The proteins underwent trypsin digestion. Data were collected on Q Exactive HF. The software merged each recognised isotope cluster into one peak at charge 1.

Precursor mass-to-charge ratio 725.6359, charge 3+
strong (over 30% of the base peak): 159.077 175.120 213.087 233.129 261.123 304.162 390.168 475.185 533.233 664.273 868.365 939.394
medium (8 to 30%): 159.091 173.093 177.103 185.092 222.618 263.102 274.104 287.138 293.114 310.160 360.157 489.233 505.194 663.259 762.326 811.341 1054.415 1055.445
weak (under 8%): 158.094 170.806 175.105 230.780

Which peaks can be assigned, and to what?
y1 at 175.120, y2 at 304.162, y4 at 533.233, y5 at 664.273, y6 at 811.341, y7 at 868.365, y8 at 939.394, b2 at 159.077, b3 at 274.104, b6 at 663.259, b7 at 762.326, y1-NH3 at 158.094, y2-NH3 at 287.138, int DP-CO at 185.092, int DP at 213.087, int PY-CO at 233.129, int PY at 261.123, int DF at 263.102, int YE at 293.114, int PDF at 360.157, int PYE at 390.168, int PDFD at 475.185, int PYEV at 489.233, int DPYE at 505.194

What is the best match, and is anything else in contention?
SADPYEVPDFDAGFMNDER (confidence 99%)

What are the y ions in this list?
y1, y2, y4, y5, y6, y7 and y8.